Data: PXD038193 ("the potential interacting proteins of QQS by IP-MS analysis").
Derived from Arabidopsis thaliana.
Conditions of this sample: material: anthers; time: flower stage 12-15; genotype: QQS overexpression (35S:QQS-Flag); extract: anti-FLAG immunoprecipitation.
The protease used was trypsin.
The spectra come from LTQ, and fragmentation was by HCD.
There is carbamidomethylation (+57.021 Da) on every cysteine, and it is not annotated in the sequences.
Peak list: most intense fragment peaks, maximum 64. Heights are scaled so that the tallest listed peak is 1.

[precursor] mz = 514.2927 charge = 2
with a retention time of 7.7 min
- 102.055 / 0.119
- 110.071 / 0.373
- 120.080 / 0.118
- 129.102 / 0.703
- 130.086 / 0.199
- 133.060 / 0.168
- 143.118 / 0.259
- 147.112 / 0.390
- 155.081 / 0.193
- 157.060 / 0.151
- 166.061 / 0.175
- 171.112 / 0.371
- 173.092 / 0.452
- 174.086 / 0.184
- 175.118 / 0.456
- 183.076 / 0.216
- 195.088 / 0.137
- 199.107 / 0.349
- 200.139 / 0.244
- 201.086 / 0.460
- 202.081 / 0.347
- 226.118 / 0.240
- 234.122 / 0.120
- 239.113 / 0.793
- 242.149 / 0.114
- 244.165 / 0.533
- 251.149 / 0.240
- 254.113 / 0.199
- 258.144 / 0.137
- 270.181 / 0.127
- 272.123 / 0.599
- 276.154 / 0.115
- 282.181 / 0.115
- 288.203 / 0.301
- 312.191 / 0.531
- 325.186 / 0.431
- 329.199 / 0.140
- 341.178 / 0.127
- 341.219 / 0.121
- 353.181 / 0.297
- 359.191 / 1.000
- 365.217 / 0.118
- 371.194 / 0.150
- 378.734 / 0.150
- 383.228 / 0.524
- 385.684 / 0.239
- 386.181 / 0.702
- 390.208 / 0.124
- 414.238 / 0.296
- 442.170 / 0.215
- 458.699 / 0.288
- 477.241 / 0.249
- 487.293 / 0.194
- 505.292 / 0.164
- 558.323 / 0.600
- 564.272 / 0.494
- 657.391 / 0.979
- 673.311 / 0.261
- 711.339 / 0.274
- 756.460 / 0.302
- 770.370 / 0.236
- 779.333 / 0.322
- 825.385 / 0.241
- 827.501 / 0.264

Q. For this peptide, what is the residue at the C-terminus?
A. K = lysine.

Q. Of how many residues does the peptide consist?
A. The peptide is 10 residues long.

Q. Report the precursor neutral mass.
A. 1026.571 Da [(m/z − 1.00728) × 2].

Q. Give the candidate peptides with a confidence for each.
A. {"EAAVVAKPDK": "99%"}

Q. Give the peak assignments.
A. [(147.112, "y(1)"), (359.191, "y(3)"), (558.323, "y(5)"), (657.391, "y(6)"), (329.199, "y(6)^2"), (756.460, "y(7)"), (378.734, "y(7)^2"), (827.501, "y(8)"), (201.086, "b(2)"), (272.123, "b(3)"), (371.194, "b(4)"), (129.102, "y(1)-H2O"), (130.086, "y(1)-NH3"), (341.178, "y(3)-H2O"), (183.076, "b(2)-H2O"), (254.113, "b(3)-H2O"), (353.181, "b(4)-H2O"), (102.055, "a(1)"), (173.092, "a(2)"), (505.292, "parent-H2O^2"), (242.149, "internal AAV"), (270.181, "internal AVV"), (341.219, "internal AAVV")]